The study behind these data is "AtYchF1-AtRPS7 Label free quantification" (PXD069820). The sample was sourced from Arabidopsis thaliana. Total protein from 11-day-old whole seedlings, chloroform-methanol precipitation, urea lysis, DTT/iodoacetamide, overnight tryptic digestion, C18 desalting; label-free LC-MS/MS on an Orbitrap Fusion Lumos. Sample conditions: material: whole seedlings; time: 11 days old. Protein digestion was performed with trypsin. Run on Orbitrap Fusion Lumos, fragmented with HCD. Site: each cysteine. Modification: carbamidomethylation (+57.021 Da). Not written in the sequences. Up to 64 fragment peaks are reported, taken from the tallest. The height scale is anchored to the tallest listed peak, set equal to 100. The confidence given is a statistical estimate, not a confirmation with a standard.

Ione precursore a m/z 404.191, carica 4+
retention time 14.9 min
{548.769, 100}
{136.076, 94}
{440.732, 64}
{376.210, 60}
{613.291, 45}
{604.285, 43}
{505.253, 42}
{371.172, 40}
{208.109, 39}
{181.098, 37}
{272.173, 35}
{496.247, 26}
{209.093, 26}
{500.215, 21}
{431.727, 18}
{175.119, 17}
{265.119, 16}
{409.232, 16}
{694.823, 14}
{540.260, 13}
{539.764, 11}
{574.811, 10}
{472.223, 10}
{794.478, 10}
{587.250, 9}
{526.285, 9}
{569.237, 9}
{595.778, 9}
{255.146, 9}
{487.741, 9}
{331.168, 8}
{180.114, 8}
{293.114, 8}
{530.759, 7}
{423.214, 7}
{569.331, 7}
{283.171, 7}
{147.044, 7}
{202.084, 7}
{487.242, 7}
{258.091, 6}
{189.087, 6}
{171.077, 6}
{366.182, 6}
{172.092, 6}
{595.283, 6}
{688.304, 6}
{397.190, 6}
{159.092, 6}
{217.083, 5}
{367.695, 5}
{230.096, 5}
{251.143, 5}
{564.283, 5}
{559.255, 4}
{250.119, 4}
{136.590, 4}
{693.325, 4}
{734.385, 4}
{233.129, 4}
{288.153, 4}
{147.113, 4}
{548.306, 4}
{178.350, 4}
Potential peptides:
#1 QPYESEEWRHPR, probability 99%
Mods: none
Formula: C71H100N22O22
Calculated monoisotopic mass: 1612.7383 Da
Bonds covered: 10 of 11
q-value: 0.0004
Peak assignments:
175.119  y1
272.173  y2
136.590  y2++
409.232  y3
283.171  y4++
376.210  y5++
251.143  y5+++
440.732  y6++
505.253  y7++
548.769  y8++
366.182  y8+++
613.291  y9++
694.823  y10++
255.146  y2-NH3
548.306  y4-NH3
734.385  y5-NH3
367.695  y5-NH3++
431.727  y6-H2O++
496.247  y7-H2O++
539.764  y8-H2O++
540.260  y8-NH3++
604.285  y9-H2O++
208.109  b2-H2O
209.093  b2-NH3
371.172  b3-H2O
500.215  b4-H2O
587.250  b5-H2O
189.087  int. ES-CO
217.083  int. ES
265.119  int. YE-CO
293.114  int. YE
136.076  Imm-Y
159.092  Imm-W